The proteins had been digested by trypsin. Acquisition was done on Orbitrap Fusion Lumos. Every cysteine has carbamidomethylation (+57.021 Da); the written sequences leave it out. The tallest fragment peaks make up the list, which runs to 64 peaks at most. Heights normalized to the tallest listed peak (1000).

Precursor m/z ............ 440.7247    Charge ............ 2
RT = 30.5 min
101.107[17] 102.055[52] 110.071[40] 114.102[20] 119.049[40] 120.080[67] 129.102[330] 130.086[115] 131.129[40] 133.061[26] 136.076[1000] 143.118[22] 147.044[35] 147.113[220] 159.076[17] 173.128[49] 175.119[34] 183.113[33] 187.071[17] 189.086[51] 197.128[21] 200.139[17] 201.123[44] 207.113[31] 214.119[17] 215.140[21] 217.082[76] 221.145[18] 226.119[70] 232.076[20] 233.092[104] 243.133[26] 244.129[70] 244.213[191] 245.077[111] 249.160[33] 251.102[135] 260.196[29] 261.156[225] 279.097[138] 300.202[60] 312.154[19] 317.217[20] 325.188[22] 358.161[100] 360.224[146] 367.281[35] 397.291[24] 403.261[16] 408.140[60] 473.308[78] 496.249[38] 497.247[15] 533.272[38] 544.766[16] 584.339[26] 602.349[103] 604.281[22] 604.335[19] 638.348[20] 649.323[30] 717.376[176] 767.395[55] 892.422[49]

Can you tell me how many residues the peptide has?
A total of 7 residues.

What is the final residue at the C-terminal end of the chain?
Lysine, symbol K.

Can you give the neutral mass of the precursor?
First m/z − 1.00728, then × 2: 879.435 Da.

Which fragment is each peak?
y1: 147.113
y2: 261.156
y3: 360.224
y4: 473.308
y5: 602.349
y6: 717.376
b2: 279.097
b3: 408.140
y1-18: 129.102
y1-17: 130.086
y2-17: 244.129
y5-18: 584.339
a2: 251.102
internal-VN: 214.119
internal-EI-28: 215.140
internal-DE-28: 217.082
internal-EI: 243.133
internal-DE: 245.077
internal-DEI: 358.161
Imm-K: 101.107
Imm-E: 102.055
Imm-Y: 136.076

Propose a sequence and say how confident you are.
  YDEIVNK 98%